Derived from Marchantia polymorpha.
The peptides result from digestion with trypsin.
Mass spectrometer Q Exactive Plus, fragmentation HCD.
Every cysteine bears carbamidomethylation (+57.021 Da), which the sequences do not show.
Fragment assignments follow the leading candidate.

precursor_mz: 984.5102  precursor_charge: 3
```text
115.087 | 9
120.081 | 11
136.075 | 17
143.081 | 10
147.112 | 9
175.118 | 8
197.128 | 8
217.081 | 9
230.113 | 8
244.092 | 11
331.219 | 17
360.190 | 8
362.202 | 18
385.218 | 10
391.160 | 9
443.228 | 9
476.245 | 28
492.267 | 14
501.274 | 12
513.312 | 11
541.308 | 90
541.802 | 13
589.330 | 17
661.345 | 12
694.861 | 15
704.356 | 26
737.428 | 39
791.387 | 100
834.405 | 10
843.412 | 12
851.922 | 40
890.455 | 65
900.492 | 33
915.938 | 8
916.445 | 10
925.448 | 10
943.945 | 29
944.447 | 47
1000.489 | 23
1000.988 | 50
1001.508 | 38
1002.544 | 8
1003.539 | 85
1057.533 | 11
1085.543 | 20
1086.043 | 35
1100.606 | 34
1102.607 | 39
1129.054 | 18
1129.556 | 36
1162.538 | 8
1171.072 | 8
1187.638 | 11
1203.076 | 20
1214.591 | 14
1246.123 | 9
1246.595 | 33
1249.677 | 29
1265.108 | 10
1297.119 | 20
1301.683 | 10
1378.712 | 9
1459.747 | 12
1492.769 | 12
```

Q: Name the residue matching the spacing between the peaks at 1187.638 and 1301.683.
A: A residue mass of 114.043, that of asparagine (N), matches the observed gap of 114.045.

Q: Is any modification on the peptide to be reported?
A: The answer is no.

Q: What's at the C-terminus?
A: Lysine, K.

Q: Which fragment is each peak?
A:
* 147.11 = y1+ +K
* 362.20 = y3+ +SQ
* 476.25 = y4+ +N
* 589.33 = y5+ +I
* 704.36 = y6+ +D
* 791.39 = y7+ +S
* 890.46 = y8+ +V
* 1003.54 = y9+ +L
* 1102.61 = y10+ +V
* 1249.68 = y11+ +F
* 1378.71 = y12+ +E
* 1492.77 = y13+ +N
* 385.22 = b3+ +RLD
* 541.31 = b5+ +GV
* 737.43 = b7+ +PV
* 900.49 = b8+ +Y
* 501.27 = b9++ +T
* 1100.61 = b10+ +V
* 1187.64 = b11+ +S
* 1301.68 = b12+ +N
* 694.86 = b13++ +S
* 1459.75 = b14+ +A
* 851.92 = b16++ +NE
* 925.45 = b17++ +F
* 230.11 = y4-NH3++
* 492.27 = b9-H2O++
* 541.80 = b10-H2O++
* 843.41 = b16-NH3++
* 916.45 = b17-H2O++
* 513.31 = a5+
* 197.13 = int. VP
* 244.09 = int. NE
* 360.19 = int. PVY
* 391.16 = int. NEF
* 120.08 = imm(F)
* 136.08 = imm(Y)

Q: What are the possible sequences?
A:
#1 RLDGVPVYTVSNSANEFVLVSDINSQK - secure